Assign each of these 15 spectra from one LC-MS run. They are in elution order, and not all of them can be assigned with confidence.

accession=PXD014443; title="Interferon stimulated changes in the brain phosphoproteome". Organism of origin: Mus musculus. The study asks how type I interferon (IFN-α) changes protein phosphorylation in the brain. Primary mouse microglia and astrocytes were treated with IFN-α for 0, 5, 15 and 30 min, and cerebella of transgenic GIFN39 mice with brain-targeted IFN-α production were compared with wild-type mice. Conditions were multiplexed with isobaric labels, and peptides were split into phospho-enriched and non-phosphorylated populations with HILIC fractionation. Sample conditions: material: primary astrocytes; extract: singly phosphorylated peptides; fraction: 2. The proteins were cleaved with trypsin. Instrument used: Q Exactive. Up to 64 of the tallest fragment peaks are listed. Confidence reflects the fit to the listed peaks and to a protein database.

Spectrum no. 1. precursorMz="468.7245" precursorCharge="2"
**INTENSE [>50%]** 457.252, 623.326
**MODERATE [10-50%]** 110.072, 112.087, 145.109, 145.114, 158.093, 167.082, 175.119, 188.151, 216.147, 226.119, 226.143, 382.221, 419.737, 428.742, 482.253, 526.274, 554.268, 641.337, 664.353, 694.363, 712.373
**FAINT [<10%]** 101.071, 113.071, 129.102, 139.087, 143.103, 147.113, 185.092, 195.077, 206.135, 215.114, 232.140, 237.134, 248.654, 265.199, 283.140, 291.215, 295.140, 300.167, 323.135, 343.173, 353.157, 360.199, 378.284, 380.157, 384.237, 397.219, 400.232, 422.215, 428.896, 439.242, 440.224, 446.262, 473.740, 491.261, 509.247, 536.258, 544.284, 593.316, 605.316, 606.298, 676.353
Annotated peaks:
Imm-Q	101.071
Imm-R-NH3	112.087
whole tag	145.109
y1-NH3	158.093
y1	175.119
a1	188.151
y2-NH3	215.114
b1	216.147
int(PQ)	226.119
y2	232.140
int(PQG)	283.140
y3-NH3	343.173
y3	360.199
b3-H3PO4	382.221
prec-H3PO4^2	419.737
y4-H2O	439.242
y4-NH3	440.224
y4	457.252
y5-H3PO4	526.274
y6-H3PO4	623.326
b6-H3PO4	664.353
Proposed sequence: [iTRAQ4plex]-APS[Phospho]PQGR
Certainty: secure
Other candidates: -
Molecular formula: C33[13C]3H62N12[15N]O14P
Calculated mass: 935.4348 Da
Cleavages seen: 5 of 6
Protein match: Ubiquitin carboxyl-terminal hydrolase MINDY-1 (Mindy1, Q76LS9)
Order not fixed by the main ion series: P2-S3

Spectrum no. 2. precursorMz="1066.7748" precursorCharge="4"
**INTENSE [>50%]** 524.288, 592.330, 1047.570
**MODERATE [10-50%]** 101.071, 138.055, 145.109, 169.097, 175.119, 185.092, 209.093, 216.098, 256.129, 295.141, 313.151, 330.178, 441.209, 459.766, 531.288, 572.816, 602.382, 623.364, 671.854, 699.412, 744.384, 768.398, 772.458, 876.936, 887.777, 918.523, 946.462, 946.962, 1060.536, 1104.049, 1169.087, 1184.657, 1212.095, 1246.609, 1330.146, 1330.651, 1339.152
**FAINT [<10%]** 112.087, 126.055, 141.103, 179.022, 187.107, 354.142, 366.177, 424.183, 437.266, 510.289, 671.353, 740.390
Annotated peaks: none made
Proposed sequence: unidentified

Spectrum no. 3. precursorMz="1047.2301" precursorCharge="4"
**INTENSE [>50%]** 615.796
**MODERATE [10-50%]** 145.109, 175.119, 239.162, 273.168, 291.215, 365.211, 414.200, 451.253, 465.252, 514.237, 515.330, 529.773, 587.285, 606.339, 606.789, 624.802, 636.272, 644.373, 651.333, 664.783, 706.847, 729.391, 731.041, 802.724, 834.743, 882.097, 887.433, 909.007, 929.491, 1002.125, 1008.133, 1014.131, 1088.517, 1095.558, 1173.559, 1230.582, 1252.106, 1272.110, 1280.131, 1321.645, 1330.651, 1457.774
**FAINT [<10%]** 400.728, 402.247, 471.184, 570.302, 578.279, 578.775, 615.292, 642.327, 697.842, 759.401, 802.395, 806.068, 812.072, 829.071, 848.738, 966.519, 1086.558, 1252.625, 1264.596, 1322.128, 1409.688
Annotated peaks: none made
Proposed sequence: unidentified

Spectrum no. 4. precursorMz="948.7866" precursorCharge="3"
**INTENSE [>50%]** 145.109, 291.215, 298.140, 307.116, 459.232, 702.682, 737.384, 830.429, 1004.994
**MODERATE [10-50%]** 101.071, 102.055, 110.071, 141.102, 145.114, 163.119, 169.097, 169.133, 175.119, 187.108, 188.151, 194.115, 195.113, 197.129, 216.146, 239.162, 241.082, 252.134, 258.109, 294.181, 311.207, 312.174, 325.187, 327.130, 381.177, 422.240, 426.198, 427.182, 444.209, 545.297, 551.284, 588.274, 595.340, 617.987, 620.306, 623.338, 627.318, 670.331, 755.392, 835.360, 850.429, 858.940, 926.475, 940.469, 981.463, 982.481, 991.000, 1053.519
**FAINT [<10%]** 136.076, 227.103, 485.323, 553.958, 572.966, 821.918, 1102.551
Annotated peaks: none made
Proposed sequence: not identified

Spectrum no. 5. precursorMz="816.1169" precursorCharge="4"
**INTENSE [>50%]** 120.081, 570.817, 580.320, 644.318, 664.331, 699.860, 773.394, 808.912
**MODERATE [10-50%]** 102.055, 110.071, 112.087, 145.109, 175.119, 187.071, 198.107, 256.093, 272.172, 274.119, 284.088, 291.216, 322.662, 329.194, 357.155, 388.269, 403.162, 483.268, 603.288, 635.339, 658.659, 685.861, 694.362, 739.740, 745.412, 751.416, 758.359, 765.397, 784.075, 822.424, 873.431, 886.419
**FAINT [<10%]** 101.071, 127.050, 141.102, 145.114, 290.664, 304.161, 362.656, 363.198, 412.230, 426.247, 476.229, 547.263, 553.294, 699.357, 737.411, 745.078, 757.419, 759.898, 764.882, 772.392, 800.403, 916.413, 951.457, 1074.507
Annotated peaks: none made
Proposed sequence: no confident match

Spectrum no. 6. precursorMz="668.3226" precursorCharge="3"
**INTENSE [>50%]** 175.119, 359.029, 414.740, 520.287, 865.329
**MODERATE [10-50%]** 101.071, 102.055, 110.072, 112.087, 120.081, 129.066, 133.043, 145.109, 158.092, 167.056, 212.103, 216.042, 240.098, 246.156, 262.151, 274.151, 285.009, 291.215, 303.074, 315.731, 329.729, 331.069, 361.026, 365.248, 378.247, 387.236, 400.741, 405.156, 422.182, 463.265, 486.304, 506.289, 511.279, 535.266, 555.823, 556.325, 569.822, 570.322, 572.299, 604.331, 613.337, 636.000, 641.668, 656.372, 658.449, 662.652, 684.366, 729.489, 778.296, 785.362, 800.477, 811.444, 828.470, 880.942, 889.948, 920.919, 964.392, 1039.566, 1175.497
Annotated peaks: none made
Proposed sequence: no reliable match

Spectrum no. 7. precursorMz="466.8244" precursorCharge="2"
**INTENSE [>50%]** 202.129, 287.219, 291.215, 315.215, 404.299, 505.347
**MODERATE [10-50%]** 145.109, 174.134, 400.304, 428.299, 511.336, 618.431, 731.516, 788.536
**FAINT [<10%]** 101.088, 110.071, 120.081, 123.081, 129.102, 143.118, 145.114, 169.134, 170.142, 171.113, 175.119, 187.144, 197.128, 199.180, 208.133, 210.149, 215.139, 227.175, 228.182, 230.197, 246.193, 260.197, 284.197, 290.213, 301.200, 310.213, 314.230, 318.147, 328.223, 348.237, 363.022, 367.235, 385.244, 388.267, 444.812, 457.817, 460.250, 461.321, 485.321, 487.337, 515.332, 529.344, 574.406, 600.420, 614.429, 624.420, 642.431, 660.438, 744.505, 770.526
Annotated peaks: none made
Proposed sequence: unassigned

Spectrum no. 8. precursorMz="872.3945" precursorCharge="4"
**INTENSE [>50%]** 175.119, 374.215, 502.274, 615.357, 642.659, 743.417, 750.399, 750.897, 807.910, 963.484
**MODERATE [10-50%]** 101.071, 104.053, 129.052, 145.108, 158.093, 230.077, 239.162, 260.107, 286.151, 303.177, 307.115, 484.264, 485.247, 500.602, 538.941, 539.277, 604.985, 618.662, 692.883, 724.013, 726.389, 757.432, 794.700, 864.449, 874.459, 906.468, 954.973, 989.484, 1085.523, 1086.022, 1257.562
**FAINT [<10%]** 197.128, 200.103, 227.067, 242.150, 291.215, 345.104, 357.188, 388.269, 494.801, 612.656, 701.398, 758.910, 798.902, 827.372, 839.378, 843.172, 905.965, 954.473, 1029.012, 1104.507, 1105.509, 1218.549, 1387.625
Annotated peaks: none made
Proposed sequence: no reliable match

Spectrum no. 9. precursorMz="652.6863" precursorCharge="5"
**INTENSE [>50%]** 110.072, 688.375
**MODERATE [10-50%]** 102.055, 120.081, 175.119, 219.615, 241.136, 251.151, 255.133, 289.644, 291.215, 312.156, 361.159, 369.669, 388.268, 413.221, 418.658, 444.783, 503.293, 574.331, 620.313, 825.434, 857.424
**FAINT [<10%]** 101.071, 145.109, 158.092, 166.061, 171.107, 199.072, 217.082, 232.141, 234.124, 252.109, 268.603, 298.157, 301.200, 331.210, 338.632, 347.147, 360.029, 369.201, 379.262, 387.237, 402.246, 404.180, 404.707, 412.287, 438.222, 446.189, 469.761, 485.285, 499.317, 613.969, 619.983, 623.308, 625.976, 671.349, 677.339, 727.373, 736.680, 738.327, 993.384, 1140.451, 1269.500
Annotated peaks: none made
Proposed sequence: not identified

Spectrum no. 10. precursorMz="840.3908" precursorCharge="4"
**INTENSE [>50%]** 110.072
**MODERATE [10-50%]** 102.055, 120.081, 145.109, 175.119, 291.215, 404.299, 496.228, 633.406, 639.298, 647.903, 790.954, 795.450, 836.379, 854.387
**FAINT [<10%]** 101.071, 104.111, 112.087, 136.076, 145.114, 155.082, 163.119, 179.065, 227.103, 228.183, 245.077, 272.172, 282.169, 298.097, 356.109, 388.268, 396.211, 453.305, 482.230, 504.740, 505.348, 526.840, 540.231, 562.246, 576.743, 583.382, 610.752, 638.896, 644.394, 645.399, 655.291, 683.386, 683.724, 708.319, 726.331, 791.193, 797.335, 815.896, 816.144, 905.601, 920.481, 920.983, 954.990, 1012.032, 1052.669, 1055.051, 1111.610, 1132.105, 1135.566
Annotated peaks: none made
Proposed sequence: not identified

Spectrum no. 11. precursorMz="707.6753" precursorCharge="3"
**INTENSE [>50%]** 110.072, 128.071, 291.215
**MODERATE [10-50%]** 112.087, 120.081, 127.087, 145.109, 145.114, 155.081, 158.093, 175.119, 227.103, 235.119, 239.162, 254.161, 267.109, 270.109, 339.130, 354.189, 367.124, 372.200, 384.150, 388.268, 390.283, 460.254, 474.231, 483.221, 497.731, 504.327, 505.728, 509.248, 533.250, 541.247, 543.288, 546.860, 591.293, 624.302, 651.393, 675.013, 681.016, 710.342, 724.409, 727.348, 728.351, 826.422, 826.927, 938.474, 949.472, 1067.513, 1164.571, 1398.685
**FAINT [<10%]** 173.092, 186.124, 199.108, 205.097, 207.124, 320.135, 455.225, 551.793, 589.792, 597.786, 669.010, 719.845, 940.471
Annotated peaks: none made
Proposed sequence: unknown

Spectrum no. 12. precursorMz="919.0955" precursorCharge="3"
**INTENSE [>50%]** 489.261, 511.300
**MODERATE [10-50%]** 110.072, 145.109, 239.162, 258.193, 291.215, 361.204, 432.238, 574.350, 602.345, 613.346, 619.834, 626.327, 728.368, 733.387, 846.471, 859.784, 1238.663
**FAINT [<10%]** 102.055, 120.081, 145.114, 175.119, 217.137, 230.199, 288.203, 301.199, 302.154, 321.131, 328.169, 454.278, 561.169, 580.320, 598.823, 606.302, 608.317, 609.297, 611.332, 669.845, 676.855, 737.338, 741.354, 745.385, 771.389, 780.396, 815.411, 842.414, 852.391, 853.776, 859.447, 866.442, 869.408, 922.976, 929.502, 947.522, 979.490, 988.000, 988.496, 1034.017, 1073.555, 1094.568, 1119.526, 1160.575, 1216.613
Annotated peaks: none made
Proposed sequence: no reliable match

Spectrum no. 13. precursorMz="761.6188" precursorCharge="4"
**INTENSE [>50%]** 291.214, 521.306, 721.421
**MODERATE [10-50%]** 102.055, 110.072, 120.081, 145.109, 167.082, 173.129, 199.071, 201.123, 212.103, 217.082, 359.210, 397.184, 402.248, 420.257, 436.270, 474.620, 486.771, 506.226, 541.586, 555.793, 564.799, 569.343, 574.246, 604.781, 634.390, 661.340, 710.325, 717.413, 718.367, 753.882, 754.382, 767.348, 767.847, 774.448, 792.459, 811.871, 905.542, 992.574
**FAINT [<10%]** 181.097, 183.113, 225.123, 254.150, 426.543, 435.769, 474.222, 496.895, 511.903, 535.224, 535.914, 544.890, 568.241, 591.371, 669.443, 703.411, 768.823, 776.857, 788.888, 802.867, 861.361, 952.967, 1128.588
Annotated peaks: none made
Proposed sequence: no peptide assigned

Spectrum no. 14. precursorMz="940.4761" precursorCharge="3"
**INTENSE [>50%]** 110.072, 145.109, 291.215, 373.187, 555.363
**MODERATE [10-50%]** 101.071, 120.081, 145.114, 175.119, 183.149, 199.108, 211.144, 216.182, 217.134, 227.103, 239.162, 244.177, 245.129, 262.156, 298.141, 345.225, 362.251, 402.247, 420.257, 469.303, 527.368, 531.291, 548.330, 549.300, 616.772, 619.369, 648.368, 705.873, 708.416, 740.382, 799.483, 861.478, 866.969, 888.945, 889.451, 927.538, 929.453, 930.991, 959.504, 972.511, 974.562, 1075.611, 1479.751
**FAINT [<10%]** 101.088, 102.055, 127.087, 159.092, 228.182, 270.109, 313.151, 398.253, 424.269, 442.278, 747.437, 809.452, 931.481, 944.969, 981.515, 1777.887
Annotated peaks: none made
Proposed sequence: no confident match

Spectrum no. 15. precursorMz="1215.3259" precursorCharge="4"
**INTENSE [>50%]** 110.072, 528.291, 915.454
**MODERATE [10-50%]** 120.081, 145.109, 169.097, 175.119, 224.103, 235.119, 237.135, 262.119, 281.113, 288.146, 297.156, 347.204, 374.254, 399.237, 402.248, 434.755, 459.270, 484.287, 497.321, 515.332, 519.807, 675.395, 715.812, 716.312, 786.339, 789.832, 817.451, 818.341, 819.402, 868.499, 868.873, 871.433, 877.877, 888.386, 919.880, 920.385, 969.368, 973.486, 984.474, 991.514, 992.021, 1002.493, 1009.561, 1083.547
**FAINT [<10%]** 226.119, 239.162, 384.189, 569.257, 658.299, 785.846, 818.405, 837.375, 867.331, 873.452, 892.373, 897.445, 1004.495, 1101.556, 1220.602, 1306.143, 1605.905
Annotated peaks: none made
Proposed sequence: no confident match